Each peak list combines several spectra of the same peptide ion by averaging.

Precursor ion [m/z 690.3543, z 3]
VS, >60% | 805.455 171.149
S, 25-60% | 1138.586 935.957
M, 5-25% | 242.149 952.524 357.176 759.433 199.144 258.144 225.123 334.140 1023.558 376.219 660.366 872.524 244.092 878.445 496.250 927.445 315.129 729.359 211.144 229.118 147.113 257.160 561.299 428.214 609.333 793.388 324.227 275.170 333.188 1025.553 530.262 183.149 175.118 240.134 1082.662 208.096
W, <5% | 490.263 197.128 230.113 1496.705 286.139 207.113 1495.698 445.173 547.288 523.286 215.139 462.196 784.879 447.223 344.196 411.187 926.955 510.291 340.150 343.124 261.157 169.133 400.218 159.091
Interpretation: VVN[Deamidated]GLQGVLRGEC[Carbamidomethyl]YFTQK 0.90
Mods: deamidation on N3 and carbamidomethylation on C13
Elemental formula: C91H145N25O28S
Monoisotopic mass: 2068.0412 Da
Source protein: CsgBAC operon transcriptional regulatory protein (csgD, P52106)
Residues the ladder does not order: G4-L5, G7-Y14
Labelled peaks:
| m/z | ion |
|---|---|
| 147.11 | y1 |
| 171.15 | a2 |
| 199.14 | b2 |
| 257.16 | y2-18 |
| 258.14 | y2-17 |
| 275.17 | y2 |
| 286.14 | internal N[Deamidated]GL |
| 376.22 | y3 |
| 523.29 | y4 |
| 729.36 | y12^2 |
| 784.88 | y13-17^2 |
| 793.39 | y13^2 |
| 878.45 | y15^2 |
| 926.96 | y16-18^2 |
| 927.45 | y16-17^2 |
| 935.96 | y16^2 |

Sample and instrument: The biological source of the sample is Escherichia coli. Fragmentation method: HCD.